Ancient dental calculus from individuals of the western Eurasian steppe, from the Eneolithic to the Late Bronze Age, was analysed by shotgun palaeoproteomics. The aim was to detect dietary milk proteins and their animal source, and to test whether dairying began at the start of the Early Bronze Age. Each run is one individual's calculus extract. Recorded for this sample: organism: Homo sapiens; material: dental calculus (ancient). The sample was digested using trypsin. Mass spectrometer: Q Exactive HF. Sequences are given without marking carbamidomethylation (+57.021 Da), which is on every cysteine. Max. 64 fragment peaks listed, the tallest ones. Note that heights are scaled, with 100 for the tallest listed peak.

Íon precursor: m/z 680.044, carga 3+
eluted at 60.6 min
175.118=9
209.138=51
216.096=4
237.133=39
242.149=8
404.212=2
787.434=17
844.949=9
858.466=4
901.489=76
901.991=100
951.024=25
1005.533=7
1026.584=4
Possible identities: {"HVLDEYVRPLIAISQER": "90%"}
PTMs: none
Chemical formula: C91H148N26O27
Theoretical neutral mass: 2037.1007 Da
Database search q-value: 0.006
Observed mass: 2037.110 Da
Order not shown by the fragments: E5-R8, P9-E16
What each peak is:
y1	175.118
a2	209.138
internal-SQ	216.096
b2	237.133
y13++	787.434
y14++	844.949
y15++	901.489
y15++ 13C	901.991
y16++	951.024
y9	1026.584